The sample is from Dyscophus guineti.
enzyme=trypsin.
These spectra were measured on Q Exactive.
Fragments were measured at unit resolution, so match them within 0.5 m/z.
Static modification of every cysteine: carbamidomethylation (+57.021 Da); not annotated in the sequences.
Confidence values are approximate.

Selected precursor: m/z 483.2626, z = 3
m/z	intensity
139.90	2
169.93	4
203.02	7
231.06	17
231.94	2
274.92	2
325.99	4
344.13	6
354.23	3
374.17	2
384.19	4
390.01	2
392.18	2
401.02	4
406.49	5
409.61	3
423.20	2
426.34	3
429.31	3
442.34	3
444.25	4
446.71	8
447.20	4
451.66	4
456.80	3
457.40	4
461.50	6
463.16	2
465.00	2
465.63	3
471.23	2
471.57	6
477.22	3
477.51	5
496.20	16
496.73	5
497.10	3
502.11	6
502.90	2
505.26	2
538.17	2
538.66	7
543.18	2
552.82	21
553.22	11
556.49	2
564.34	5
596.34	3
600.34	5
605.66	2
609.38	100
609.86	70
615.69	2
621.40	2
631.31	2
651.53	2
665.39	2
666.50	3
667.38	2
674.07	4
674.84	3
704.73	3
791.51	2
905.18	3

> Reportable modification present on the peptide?
No, none.

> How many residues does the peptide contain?
A total of 13 residues.

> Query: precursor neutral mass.
The calculation (m/z − 1.00728) × 3 returns 1446.766 Da.

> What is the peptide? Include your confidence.
TELLVTGTKDNTR
Chance of being right: 99%
Next best: nothing close

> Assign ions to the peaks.
y(7) 791.51, y(8)^2+ 446.71, y(9)^2+ 496.20, y(10)^2+ 552.82, y(11)^2+ 609.38, y(12)^2+ 674.07, b(2) 231.06, b(3) 344.13

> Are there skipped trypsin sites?
1 left uncut: after K9.

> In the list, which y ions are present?
y7, y8, y9, y10, y11 and y12.